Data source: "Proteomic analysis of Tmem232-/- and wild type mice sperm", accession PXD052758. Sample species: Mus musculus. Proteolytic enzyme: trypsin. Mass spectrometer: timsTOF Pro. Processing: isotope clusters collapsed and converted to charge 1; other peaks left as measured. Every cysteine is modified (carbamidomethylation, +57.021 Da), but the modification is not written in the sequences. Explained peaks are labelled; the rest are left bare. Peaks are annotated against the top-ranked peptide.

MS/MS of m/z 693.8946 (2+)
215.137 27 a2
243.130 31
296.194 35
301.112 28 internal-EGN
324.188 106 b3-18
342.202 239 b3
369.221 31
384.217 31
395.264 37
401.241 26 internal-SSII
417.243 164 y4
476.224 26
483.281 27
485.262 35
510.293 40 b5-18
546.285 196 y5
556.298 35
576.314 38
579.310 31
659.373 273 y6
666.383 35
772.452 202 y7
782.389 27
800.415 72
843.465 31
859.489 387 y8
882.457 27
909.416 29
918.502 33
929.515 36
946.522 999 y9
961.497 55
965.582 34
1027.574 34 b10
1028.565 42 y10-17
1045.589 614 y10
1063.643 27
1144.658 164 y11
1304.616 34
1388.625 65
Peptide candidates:
1. ELVVSSIIEGNVK, probability 99%
Modifications: none | Elemental formula: C61H107N15O21 | Monoisotopic mass: 1385.7766 Da | Precursor mass error: -1.4 ppm | Bonds covered: 9 of 12 | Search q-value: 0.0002 | Organism: Mus musculus | Precursor neutral mass: 1385.775 Da